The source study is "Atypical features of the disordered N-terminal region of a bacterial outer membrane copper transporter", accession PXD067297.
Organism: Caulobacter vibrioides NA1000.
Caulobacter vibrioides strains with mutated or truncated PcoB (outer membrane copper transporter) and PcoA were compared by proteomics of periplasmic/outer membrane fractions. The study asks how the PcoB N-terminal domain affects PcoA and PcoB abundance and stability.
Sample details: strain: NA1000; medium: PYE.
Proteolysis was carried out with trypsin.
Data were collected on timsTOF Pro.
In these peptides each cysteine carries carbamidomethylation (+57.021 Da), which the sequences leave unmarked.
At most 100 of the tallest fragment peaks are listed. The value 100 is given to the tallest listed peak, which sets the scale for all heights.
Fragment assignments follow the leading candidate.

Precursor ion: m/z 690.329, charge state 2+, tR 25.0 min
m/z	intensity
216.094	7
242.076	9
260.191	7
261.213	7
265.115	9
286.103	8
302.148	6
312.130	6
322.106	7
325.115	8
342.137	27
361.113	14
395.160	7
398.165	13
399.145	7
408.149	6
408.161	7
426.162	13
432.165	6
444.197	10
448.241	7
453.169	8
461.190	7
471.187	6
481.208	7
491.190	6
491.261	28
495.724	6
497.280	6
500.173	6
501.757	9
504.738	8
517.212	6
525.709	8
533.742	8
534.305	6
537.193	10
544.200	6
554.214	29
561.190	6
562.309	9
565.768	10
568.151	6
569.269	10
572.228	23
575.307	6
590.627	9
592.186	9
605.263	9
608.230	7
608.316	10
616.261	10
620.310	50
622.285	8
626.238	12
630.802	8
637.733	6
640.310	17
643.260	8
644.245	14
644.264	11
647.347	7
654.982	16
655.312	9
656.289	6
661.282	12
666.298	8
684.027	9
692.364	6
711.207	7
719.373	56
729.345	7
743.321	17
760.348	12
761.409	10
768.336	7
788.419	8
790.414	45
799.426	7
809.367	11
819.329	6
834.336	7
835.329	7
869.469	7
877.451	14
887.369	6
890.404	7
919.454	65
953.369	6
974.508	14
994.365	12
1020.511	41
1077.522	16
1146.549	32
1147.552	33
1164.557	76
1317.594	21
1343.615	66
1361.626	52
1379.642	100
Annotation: 1379.64 is p; 1164.56 is y11; 919.45 is y8; 719.37 is y6; 620.31 is y5; 790.41 is y7; 1020.51 is y9; 1147.55 is y11-NH3; 1146.55 is y11-H2O; 491.26 is y4; 342.14 is b4-H2O; 572.23 is b6-H2O; 743.32 is b8-NH3; 1077.52 is y10; 644.25 is b7-NH3; 760.35 is b8; 661.28 is b7; 501.76 is y9-H2O^2+; 630.80 is y12-H2O^2+; 643.26 is b7-H2O; 286.10 is b3-NH3; 216.09 is b2; 461.19 is b5
Top candidate: TNSGTEAVECALK
Est. probability: 99%
Other candidates: none in contention
Protein match: Acetylornithine aminotransferase 2 (argD2, Q9A652); Taxon: Caulobacter vibrioides; Neutral mass: 1378.643 Da; Cleavage: one end was not made by the enzyme; Stretches of unproven order: T1-N2, C10-K13